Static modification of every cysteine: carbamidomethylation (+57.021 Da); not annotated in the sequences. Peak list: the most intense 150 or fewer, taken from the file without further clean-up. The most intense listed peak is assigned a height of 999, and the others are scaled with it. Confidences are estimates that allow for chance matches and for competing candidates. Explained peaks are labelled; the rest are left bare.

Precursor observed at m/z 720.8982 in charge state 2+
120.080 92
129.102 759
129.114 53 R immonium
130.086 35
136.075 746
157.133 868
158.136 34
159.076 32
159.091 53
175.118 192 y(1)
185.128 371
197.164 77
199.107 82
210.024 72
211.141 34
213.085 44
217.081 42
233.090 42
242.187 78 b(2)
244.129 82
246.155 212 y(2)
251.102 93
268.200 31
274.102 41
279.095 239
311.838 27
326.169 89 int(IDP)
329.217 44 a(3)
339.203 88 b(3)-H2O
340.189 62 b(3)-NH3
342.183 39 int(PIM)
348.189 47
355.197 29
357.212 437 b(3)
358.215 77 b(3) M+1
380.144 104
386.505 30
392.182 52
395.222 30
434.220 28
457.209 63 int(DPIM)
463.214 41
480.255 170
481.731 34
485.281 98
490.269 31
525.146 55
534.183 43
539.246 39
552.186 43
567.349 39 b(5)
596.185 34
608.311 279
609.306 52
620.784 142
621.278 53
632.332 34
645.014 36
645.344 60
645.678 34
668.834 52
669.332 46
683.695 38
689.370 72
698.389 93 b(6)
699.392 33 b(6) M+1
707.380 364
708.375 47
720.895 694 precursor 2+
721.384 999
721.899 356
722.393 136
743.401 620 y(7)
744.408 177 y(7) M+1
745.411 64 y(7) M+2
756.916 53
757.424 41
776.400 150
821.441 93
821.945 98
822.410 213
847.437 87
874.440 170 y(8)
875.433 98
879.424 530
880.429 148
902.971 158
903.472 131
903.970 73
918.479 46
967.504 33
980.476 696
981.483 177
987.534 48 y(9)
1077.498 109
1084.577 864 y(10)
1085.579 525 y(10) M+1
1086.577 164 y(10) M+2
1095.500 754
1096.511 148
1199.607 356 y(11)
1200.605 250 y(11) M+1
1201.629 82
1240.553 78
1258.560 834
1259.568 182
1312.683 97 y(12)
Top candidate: KIDPIMPGTLEAR - 0.99
Modifications: none
Molecular formula: C63H109N17O19S
Calculated mass: 1439.7806 Da
Cleavages seen: 8 of 12
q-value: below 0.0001

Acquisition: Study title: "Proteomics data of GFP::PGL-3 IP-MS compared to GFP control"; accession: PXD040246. The sample comes from Caenorhabditis elegans. The sample: material: embryos; treatment: heat stress (26 °C); extract: GFP-Trap immunoprecipitation. Cleaved with trypsin. Instrument: Orbitrap Exploris 480 (fragmentation by HCD).